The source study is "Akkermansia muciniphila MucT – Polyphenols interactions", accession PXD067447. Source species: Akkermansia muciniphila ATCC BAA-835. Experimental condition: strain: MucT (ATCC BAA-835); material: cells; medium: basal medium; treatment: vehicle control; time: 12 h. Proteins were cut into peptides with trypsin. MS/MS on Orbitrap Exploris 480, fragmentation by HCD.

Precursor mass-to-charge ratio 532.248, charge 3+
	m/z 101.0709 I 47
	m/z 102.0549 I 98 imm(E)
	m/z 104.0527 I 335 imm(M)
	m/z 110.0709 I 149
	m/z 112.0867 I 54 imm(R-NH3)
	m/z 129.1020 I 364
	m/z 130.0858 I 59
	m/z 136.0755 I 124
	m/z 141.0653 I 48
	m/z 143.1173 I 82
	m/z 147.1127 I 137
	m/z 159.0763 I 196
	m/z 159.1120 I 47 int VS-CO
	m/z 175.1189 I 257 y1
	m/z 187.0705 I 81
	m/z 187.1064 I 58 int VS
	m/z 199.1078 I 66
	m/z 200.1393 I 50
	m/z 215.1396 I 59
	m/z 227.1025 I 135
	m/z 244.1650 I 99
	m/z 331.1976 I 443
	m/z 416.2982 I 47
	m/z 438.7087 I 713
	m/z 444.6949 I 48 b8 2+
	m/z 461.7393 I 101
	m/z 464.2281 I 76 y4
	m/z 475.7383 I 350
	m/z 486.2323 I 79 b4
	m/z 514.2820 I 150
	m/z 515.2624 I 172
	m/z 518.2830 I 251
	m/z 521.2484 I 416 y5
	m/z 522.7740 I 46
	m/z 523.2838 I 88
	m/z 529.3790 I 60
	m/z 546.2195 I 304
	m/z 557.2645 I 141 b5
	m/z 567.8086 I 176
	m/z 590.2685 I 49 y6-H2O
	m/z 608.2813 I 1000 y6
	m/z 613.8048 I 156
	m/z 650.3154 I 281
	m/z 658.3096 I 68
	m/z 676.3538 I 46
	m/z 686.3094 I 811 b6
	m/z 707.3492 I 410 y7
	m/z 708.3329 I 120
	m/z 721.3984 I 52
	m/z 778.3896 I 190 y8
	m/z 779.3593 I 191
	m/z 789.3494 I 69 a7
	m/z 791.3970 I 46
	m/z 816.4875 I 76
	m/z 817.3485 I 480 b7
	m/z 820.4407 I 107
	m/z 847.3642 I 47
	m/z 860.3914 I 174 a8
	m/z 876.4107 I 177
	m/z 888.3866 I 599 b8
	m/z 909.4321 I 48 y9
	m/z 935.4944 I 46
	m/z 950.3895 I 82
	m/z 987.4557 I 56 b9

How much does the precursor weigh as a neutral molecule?
M = (m/z − 1.00728) × 3 = 1593.722 Da.

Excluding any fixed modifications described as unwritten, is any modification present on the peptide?
No, nothing to report.

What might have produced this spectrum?
RAEEAEMAVSGSMAR
Probability correct: 99%
Alternatives: none